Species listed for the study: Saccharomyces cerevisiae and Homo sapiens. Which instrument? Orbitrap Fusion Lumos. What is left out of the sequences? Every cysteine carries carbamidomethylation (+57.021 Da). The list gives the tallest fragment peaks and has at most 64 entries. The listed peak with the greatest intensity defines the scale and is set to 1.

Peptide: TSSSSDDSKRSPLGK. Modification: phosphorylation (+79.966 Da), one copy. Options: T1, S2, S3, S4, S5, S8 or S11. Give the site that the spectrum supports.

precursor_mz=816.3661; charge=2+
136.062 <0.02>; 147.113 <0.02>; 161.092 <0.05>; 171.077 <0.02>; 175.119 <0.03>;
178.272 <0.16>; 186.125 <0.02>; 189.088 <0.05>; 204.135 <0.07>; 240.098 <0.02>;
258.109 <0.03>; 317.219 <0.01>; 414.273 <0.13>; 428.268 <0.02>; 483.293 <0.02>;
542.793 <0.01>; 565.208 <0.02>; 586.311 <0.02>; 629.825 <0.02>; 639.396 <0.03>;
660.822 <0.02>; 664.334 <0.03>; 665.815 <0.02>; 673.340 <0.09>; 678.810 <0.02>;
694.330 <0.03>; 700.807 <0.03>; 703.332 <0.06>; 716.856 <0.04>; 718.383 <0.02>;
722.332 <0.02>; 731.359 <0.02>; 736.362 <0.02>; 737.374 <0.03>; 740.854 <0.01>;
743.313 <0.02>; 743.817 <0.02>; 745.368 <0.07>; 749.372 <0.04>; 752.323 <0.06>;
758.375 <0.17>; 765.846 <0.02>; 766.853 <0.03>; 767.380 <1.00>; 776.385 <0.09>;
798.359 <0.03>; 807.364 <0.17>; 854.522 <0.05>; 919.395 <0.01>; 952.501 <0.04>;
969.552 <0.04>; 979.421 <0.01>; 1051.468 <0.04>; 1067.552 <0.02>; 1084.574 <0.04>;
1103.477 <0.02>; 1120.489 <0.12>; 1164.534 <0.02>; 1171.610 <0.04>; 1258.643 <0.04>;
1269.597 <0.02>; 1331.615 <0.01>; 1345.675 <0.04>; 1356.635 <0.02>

The modification resides on S11; written in full, TSSSSDDSKRS[Phospho]PLGK. Checked against y6 at 737.374 and b10 at 1051.468: S11 fits, no fit for S8. S11 fits y6 at 737.374, y8 at 952.501 and b10 at 1051.468; the alternative, S5, fails to. The ion evidence from y6 at 737.374, y8 at 952.501 and b10 at 1051.468 matches a modified S11 and not a modification on S4.

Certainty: 99%
Fragment assignments: 147.11 = y1 +K | 204.14 = y2 +G | 317.22 = y3 +L | 414.27 = y4 +P | 737.37 = y6 +RS[Phospho] | 952.50 = y8 +SK | 1269.60 = y11 +SDD | 678.81 = y12^2+ +S | 722.33 = y13^2+ +S | 765.85 = y14^2+ +S | 189.09 = b2 +TS | 565.21 = b6 | 1051.47 = b10 | 743.31 = b14^2+ | 186.13 = y2-H2O | 483.29 = y5-H3PO4 | 639.40 = y6-H3PO4 | 854.52 = y8-H3PO4 | 969.55 = y9-H3PO4 | 1084.57 = y10-H3PO4 | 1164.53 = y10-H2O | 542.79 = y10-H3PO4^2+ | 1171.61 = y11-H3PO4 | 586.31 = y11-H3PO4^2+ | 1258.64 = y12-H3PO4 | 629.83 = y12-H3PO4^2+ | 1345.68 = y13-H3PO4 | 673.34 = y13-H3PO4^2+ | 716.86 = y14-H3PO4^2+ | 171.08 = b2-H2O | 258.11 = b3-H2O | 1120.49 = b11-H3PO4 | 665.82 = b13-H3PO4^2+ | 694.33 = b14-H3PO4^2+ | 161.09 = a2 | 767.38 = precursor-H3PO4^2+ | 807.36 = precursor-H2O^2+ | 743.82 = b14^2+ iso1